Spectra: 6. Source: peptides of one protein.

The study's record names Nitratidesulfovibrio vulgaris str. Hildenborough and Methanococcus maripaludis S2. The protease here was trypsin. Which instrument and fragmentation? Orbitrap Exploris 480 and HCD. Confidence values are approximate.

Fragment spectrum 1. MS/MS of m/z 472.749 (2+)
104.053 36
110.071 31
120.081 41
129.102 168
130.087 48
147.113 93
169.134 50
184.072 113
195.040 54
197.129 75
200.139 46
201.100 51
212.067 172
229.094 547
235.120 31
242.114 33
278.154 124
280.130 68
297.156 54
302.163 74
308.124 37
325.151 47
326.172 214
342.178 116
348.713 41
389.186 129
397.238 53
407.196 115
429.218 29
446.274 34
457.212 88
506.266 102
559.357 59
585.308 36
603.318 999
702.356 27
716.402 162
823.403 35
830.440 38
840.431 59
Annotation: 147.113 = y1 +K | 278.154 = y2 +M | 407.196 = y3 +E | 506.266 = y4 +V | 603.318 = y5 +P | 302.163 = y5^2 | 716.402 = y6 +I | 830.440 = y7 +N | 229.094 = b2 +NN | 342.178 = b3 +I | 129.102 = y1-18 | 130.087 = y1-17 | 389.186 = y3-18 | 585.308 = y5-18 | 212.067 = b2-17 | 325.151 = b3-17 | 201.100 = a2 | 169.134 = int(PV-28) | 197.129 = int(PV) | 326.172 = int(PVE) | 457.212 = int(PVEM) | 104.053 = Imm-M
Call: NNIPVEMK
Probability correct: 0.99

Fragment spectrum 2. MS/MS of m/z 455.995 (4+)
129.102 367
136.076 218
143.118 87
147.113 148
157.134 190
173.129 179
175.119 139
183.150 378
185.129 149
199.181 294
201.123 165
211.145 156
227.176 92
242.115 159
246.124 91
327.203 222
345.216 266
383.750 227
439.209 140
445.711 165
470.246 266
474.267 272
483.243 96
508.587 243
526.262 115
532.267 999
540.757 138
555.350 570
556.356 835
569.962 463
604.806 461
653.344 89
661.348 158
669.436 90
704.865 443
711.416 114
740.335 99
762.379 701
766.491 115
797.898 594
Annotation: 175.119 = y1 +R | 474.267 = y4 +IGE | 483.243 = y8^2 | 540.757 = y9^2 +D | 604.806 = y10^2 +K | 661.348 = y11^2 +L | 704.865 = y12^2 +S | 470.246 = y12^3 | 762.379 = y13^2 +D | 508.587 = y13^3 | 797.898 = y14^2 +A | 532.267 = y14^3 | 569.962 = y15^3 +I | 227.176 = b2 +II | 199.181 = a2 | 157.134 = int(IA-28) | 173.129 = int(SL-28) | 185.129 = int(IA) | 201.123 = int(SL) | 136.076 = Imm-Y
Call: IIADSLKDRGYDIGER
Probability correct: 0.99

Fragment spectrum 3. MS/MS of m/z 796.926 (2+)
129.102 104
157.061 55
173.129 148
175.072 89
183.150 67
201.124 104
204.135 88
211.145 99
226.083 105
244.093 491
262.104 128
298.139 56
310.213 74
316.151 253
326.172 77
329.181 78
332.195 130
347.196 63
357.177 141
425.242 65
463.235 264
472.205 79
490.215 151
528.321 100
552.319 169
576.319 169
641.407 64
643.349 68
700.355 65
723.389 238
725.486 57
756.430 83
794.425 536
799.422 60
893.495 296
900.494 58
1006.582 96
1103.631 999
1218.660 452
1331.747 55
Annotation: 204.135 = y2 +GK | 332.195 = y3 +Q | 463.235 = y4 +M | 576.319 = y5 +I | 723.389 = y6 +F | 794.425 = y7 +A | 893.495 = y8 +V | 1006.582 = y9 +L | 1103.631 = y10 +P | 552.319 = y10^2 | 1218.660 = y11 +D | 1331.747 = y12 +I | 175.072 = b2 +SS | 262.104 = b3 +S | 490.215 = b5 +ID | 700.355 = b7 +PL | 799.422 = b8 +V | 129.102 = y1-18 | 157.061 = b2-18 | 244.093 = b3-18 | 357.177 = b4-18 | 472.205 = b5-18 | 173.129 = int(SI-28) | 183.150 = int(PL-28) | 201.124 = int(SI) | 211.145 = int(PL) | 298.139 = int(SID-18) | 310.213 = int(PLV) | 316.151 = int(SID) | 326.172 = int(IDP) | 425.242 = int(DPLV) | 528.321 = int(PLVAF) | 641.407 = int(PLVAFI)
Call: SSSIDPLVAFIMQGK
Probability correct: 0.99

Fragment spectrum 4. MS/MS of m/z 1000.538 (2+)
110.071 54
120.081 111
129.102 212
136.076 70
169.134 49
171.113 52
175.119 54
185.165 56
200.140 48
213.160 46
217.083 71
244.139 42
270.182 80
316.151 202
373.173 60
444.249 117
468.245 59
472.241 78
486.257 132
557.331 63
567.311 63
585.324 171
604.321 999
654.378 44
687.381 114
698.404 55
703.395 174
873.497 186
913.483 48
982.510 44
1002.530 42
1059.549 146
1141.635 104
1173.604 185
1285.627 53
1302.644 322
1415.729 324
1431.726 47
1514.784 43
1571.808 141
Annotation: 175.119 = y1 +R | 604.321 = y5 | 703.395 = y6 +V | 873.497 = y8 +GL | 1002.530 = y9 +E | 1059.549 = y10 +G | 1173.604 = y11 +N | 1302.644 = y12 +E | 1415.729 = y13 +I | 1514.784 = y14 +V | 1571.808 = y15 +G | 217.083 = b2 +TD | 316.151 = b3 +V | 486.257 = b5 +IG | 585.324 = b6 +V | 698.404 = b7 +I | 1285.627 = y12-17 | 468.245 = b5-18 | 567.311 = b6-18 | 557.331 = a6 | 171.113 = int(IG) | 185.165 = int(VI-28) | 213.160 = int(VI) | 270.182 = int(VIG) | 120.081 = Imm-F
Call: TDVIGVIENGEGLVPANFR
Probability correct: 0.90

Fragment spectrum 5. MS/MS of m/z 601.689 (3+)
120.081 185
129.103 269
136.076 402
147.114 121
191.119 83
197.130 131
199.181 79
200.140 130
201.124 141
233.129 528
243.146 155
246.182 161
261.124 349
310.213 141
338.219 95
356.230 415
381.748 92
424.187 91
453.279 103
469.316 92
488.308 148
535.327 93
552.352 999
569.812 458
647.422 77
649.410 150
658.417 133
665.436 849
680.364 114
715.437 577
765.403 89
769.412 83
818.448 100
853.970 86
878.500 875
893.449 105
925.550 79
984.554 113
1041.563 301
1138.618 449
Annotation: 147.114 = y1 +K | 246.182 = y2 +V | 488.308 = y4 +LE | 658.417 = y6 +GI | 715.437 = y7 +G | 878.500 = y8 +Y | 1041.563 = y9 +Y | 1138.618 = y10 +P | 569.812 = y10^2 | 243.146 = b2 +NK | 356.230 = b3 +I | 453.279 = b4 +P | 552.352 = b5 +V | 665.436 = b6 +I | 381.748 = b7^2 +P | 925.550 = b8 +Y | 129.103 = y1-18 | 338.219 = b3-18 | 535.327 = b5-17 | 647.422 = b6-18 | 197.130 = int(PV) | 233.129 = int(PY-28) | 261.124 = int(PY) | 310.213 = int(IPV) | 424.187 = int(PYY) | 136.076 = Imm-Y
Call: NKIPVIPYYGGILEVK
Probability correct: 0.99

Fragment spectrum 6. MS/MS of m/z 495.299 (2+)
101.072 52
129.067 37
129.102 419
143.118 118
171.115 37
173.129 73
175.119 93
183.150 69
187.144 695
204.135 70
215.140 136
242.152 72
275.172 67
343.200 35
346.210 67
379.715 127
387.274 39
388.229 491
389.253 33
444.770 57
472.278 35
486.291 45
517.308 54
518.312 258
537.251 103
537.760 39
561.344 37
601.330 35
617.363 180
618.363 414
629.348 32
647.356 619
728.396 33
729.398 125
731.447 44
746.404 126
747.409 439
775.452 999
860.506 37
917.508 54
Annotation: 175.119 = y1 +R | 387.274 = y3 +VL | 518.312 = y4 +M | 647.356 = y5 +E | 775.452 = y6 +K | 388.229 = y6^2 | 444.770 = y7^2 +I | 215.140 = b2 +TI | 472.278 = b4 +KE | 629.348 = y5-18 | 379.715 = y6-17^2 | 187.144 = a2 | 486.291 = parent-18^2
Call: TIKEMVLR
Probability correct: 0.99

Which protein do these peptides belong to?
Global nitrogen regulator NrpR (nrpR, Q6LZL7, Methanococcus maripaludis).

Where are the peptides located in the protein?
IIADSLKDRGYDIGER (24-39), TIKEMVLR (114-121), SSSIDPLVAFIMQGK (189-203), TDVIGVIENGEGLVPANFR (204-222), NKIPVIPYYGGILEVK (400-415), NNIPVEMK (512-519).

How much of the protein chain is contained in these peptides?
Coverage 15% (82/536 residues).